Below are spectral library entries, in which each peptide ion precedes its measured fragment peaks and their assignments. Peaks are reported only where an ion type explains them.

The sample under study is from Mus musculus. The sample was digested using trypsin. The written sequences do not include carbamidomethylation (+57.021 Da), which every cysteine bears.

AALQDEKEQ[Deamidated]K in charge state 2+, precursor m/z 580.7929
mass=101.071;height=12 (immonium Q)
mass=115.087;height=40 (a2)
mass=129.102;height=100 (y1-H2O)
mass=130.087;height=19 (y1-NH3)
mass=143.081;height=43 (b2)
mass=147.113;height=26 (y1)
mass=157.133;height=14 (internal AL-CO)
mass=185.128;height=7 (internal AL)
mass=242.149;height=20 (internal LQ)
mass=244.091;height=9 (internal QD)
mass=256.166;height=16 (b3)
mass=258.145;height=18 (y2-H2O)
mass=276.156;height=14 (y2)
mass=357.178;height=9 (internal LQD)
mass=387.189;height=13 (y3-H2O)
mass=405.199;height=14 (y3)
mass=444.210;height=17 (y7-H2O^2)
mass=444.699;height=25 (y7-NH3^2)
mass=453.215;height=18 (y7^2)
mass=486.219;height=5 (internal LQDE)
mass=502.213;height=8 (internal DEKE)
mass=509.757;height=48 (y8^2)
mass=533.294;height=15 (y4)
mass=545.277;height=25 (y9^2)
mass=644.326;height=9 (y5-H2O)
mass=777.361;height=65 (y6)
mass=867.425;height=5 (b8-H2O)
mass=887.412;height=20 (y7-H2O)
mass=888.396;height=41 (y7-NH3)
mass=905.423;height=53 (y7)
mass=1018.506;height=30 (y8)
Confidence in the match: 99%

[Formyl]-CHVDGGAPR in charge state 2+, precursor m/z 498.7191
mass=110.072;height=58 (immonium H)
mass=112.087;height=10 (immonium R-NH3)
mass=133.043;height=5 (immonium C(cam))
mass=158.092;height=13 (y1-NH3)
mass=175.119;height=59 (y1)
mass=255.145;height=100 (y2-NH3)
mass=272.172;height=48 (y2)
mass=298.096;height=25 (a2)
mass=326.091;height=60 (b2)
mass=397.166;height=7 (a3)
mass=404.707;height=7 (y8^2)
mass=425.161;height=8 (b3)
mass=457.252;height=48 (y5)
mass=540.188;height=5 (b4)
mass=572.275;height=73 (y6)
mass=671.346;height=42 (y7)
Confidence in the match: 90%